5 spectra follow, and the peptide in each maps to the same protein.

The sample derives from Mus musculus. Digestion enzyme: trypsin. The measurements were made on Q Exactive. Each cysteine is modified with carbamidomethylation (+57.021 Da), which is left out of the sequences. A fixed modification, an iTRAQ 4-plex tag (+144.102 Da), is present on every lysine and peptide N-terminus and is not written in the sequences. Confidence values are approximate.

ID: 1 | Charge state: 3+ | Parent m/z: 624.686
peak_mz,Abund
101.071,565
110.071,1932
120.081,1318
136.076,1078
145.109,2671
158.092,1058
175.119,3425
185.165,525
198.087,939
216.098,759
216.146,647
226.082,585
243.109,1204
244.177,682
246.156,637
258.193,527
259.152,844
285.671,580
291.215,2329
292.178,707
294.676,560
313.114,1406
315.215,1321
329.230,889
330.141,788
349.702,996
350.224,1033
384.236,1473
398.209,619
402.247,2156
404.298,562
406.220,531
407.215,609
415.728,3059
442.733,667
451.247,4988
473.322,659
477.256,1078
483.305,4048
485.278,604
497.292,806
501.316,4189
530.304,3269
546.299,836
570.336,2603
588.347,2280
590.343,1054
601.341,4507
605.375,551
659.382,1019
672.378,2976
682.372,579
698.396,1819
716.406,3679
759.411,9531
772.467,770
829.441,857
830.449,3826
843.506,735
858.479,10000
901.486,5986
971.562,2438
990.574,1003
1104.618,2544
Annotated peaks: 101.071 -> immonium Q; 145.109 -> tag ion; 158.092 -> y1-17; 175.119 -> y1; 198.087 -> internal SQ-18; 216.098 -> internal SQ; 243.109 -> internal QN; 244.177 -> b1; 246.156 -> y2; 315.215 -> b2; 330.141 -> internal SQN; 384.236 -> b3-18; 402.247 -> b3; 473.322 -> a4; 483.305 -> b4-18; 501.316 -> b4; 530.304 -> y5; 570.336 -> b5-18; 588.347 -> b5; 601.341 -> y6; 672.378 -> y7; 698.396 -> b6-18; 716.406 -> b6; 759.411 -> y8; 830.449 -> b7; 858.479 -> y9; 901.486 -> b8; 971.562 -> y10
ID: VASVSQNAIVSAAGNIAR
Chance of being right: 0.99

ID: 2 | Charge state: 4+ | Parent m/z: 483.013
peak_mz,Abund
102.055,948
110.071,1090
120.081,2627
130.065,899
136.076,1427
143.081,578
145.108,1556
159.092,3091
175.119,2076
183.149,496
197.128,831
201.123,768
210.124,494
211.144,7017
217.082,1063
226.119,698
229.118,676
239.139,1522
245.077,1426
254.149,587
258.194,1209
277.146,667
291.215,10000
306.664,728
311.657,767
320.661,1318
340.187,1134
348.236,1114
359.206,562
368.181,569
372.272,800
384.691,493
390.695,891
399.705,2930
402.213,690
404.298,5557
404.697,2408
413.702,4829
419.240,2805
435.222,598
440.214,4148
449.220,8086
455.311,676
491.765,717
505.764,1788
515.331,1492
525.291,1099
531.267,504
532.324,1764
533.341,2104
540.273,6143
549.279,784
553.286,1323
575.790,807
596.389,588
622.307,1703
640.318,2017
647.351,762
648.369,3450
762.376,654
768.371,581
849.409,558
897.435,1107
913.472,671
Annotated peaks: 102.055 -> immonium E; 110.071 -> immonium H; 145.108 -> tag ion; 159.092 -> immonium W; 201.123 -> internal LS; 217.082 -> internal DE-28; 229.118 -> internal ID; 245.077 -> internal DE; 277.146 -> b4(2+); 291.215 -> y1; 311.657 -> b5-18(2+); 320.661 -> b5(2+); 359.206 -> b2; 404.298 -> y2; 404.697 -> b6-18(2+); 413.702 -> b6(2+); 440.214 -> b7-18(2+); 449.220 -> b7(2+); 505.764 -> b8(2+); 515.331 -> y3-18; 525.291 -> a4; 533.341 -> y3; 540.273 -> b9-18(2+); 549.279 -> b9(2+); 553.286 -> b4; 575.790 -> b10-18(2+); 622.307 -> b5-18; 640.318 -> b5; 648.369 -> y4; 897.435 -> b7
ID: VDGHSWALSAIDELK
Chance of being right: 0.99

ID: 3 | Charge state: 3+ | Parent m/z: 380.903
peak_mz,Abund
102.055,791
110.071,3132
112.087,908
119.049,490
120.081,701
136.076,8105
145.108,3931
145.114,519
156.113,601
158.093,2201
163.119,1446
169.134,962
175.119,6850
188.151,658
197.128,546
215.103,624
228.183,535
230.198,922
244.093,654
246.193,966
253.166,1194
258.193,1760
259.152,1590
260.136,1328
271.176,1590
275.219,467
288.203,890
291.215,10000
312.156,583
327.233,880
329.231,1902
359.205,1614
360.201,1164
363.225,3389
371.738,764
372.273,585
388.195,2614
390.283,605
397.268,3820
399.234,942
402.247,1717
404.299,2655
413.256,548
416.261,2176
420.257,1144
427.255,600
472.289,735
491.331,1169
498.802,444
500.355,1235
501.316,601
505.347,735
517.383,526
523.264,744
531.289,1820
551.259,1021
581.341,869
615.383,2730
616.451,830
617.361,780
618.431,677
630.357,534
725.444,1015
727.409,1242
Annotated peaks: 112.087 -> immonium R-17; 145.108 -> tag ion; 158.093 -> y1-17; 175.119 -> y1; 230.198 -> a1; 258.193 -> b1; 271.176 -> y2-17; 288.203 -> y2; 312.156 -> internal PVD; 363.225 -> b5(2+); 397.268 -> b2-17; 399.234 -> y3-17; 416.261 -> y3; 427.255 -> b6(2+); 531.289 -> y4; 630.357 -> y5; 725.444 -> b5; 727.409 -> y6
ID: LRPVDQLR
Chance of being right: 0.99

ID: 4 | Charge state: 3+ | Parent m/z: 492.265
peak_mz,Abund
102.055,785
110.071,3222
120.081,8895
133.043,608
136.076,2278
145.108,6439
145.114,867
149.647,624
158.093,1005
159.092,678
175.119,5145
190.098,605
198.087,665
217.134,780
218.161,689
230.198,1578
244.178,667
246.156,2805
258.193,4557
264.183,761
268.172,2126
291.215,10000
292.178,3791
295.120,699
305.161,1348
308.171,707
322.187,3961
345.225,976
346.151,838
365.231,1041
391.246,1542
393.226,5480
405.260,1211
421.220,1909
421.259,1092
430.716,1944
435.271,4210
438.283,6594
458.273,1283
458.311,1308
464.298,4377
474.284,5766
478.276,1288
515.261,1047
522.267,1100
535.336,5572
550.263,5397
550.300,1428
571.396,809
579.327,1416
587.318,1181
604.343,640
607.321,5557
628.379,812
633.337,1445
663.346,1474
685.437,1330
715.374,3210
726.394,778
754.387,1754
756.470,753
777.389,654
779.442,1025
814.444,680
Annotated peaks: 102.055 -> immonium E; 120.081 -> immonium F; 136.076 -> immonium Y; 145.108 -> tag ion; 230.198 -> a1; 258.193 -> b1; 268.172 -> y3(2+); 291.215 -> y1; 421.259 -> b2; 438.283 -> y2; 478.276 -> b3; 535.336 -> y3; 579.327 -> a4; 607.321 -> b4; 633.337 -> y4-17; 726.394 -> a5; 754.387 -> b5
ID: LYGEFADPFK
Chance of being right: 0.99

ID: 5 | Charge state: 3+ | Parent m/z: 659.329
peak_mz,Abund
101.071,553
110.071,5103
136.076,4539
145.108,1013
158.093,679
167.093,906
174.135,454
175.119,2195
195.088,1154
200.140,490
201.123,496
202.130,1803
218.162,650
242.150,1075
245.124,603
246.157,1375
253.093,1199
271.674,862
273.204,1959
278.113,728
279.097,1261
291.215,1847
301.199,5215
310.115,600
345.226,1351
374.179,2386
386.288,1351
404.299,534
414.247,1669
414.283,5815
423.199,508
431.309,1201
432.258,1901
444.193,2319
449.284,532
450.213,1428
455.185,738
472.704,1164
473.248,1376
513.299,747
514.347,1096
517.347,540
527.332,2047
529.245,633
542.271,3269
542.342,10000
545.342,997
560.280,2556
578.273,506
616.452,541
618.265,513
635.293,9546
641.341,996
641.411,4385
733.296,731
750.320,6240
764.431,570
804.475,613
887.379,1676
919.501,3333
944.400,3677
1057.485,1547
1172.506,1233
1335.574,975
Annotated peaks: 101.071 -> immonium Q; 110.071 -> immonium H; 136.076 -> immonium Y; 145.108 -> tag ion; 158.093 -> y1-17; 167.093 -> internal GH-28; 174.135 -> a1; 175.119 -> y1; 195.088 -> internal GH; 202.130 -> b1; 242.150 -> internal IQ; 245.124 -> y2-17; 253.093 -> internal HD; 273.204 -> a2; 279.097 -> internal YD; 301.199 -> b2; 310.115 -> internal GHD; 386.288 -> a3; 414.283 -> b3; 423.199 -> internal DLGH; 444.193 -> y8(2+); 450.213 -> y4; 472.704 -> y9(2+); 514.347 -> a4; 529.245 -> y10(2+); 542.342 -> b4; 578.273 -> y5; 618.265 -> y6-17; 635.293 -> y6; 641.411 -> b5; 733.296 -> y7-17; 750.320 -> y7; 804.475 -> b6; 887.379 -> y8; 919.501 -> b7; 944.400 -> y9; 1057.485 -> y10; 1172.506 -> y11; 1335.574 -> y12
ID: GVIQVYDLGHDGQGMSR
Chance of being right: 0.99

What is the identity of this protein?
Nuclear pore complex protein Nup155 (Nup155, Q99P88).

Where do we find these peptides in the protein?
GVIQVYDLGHDGQGMSR (298-314), VASVSQNAIVSAAGNIAR (315-332), VDGHSWALSAIDELK (454-468), LRPVDQLR (514-521), LYGEFADPFK (1188-1197).

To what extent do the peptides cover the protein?
Sequence coverage is 5% (68 of 1391 residues).